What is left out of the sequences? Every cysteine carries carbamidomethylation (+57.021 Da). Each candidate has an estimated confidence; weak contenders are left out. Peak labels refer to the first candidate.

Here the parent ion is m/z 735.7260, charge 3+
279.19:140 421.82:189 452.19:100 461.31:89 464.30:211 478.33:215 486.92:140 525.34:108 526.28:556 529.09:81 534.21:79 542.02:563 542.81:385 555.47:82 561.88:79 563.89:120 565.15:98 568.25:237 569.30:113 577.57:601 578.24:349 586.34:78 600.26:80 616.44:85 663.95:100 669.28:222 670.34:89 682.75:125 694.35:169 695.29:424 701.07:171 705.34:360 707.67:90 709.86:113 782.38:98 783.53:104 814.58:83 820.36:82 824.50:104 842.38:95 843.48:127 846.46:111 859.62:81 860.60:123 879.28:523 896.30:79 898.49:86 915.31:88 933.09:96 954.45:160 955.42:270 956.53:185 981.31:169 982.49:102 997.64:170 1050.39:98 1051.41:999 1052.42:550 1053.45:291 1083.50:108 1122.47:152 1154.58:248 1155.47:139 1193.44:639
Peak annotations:
568.25 → y5
669.28 → y6 +T
782.38 → y7 +L
954.45 → y9 +GD
1051.41 → y10 +P
526.28 → y10++
1122.47 → y11 +A
561.88 → y11++
824.50 → y15++
461.31 → b3 +FFR[Label:13C(6)15N(4)]
695.29 → b5 +PH
842.38 → b6 +F
421.82 → b6++
955.42 → b7 +L
1083.50 → b8 +Q
1154.58 → b9 +A
577.57 → b9++
933.09 → b16++
997.64 → b17++ +E
452.19 → y4-NH3
569.30 → y5 iso1
670.34 → y6 iso1
956.53 → b7 iso1
1052.42 → y10 iso1
1155.47 → b9 iso1
Proposed sequence: FFR[Label:13C(6)15N(4)]PHFLQAPGDLTVQEGK[Label:13C(6)15N(2)] 0.99
Chemical formula: C90[13C]12H151N21[15N]6O27 | Cleavages seen: 13 of 18 | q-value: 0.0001 | From protein: Palladin (PALLD, Q8WX93) | Position in protein: 1132-1150 | Neutral mass: 2204.156 Da | Stretches of unproven order: F1-R3, G11-D12, V15-Q16, G18-K19

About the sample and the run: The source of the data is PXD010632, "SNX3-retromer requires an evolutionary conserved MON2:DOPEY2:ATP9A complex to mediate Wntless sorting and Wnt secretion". Species of origin: Homo sapiens. Conditions of this sample: strain: RPE-1; material: cell lysate; extract: GFP nanotrap immunoprecipitation; silac channels: GFP (light), GFP-SNX3 (medium), GFP-SNX12 (heavy). Digested with trypsin. Instrument used: LTQ Orbitrap Velos. Fragmentation used: CID. Fragment masses are of low resolution, good to about 0.5 m/z.